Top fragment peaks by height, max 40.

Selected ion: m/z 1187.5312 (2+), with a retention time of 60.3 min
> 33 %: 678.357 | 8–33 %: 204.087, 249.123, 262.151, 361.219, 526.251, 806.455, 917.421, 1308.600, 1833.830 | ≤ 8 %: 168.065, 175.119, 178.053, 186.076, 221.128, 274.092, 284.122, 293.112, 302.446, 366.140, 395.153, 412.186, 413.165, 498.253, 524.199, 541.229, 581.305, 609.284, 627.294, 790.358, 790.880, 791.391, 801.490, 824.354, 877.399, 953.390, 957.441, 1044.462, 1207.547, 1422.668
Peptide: TFYEPGEEITYSC(triox)KPGYVSR
Estimated probability: 90%
Modified residues: trioxidation on C13; Calculated mass: 2373.0471 Da; Share of listed intensity explained: 77%; Organism: Homo sapiens; Neutral mass: 2373.048 Da; Residues whose order the peaks leave open: T1-F2, P5-E7, Y11-S12, G16-Y17
Annotation: y1 175.12, a2 221.13, b2 249.12, y2 262.15, internal EPG 284.12, internal YE 293.11, y3 361.22, b3 412.19, internal EPGE 413.17, internal PGEEI 526.25, b4 541.23, y5 581.31, internal PGEEIT 627.29, y6 678.36, y7 806.46, b7 824.35, y16^2 917.42, b8 953.39, y8 957.44, y10 1207.55, y11 1308.60, y16 1833.83

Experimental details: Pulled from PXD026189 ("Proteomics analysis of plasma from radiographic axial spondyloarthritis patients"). Source organism: Homo sapiens. Sample conditions: material: depleted plasma; treatment: adalimumab; clinical group: axial spondyloarthritis, non-responder. The proteins had been digested by trypsin. Run on Q Exactive HF.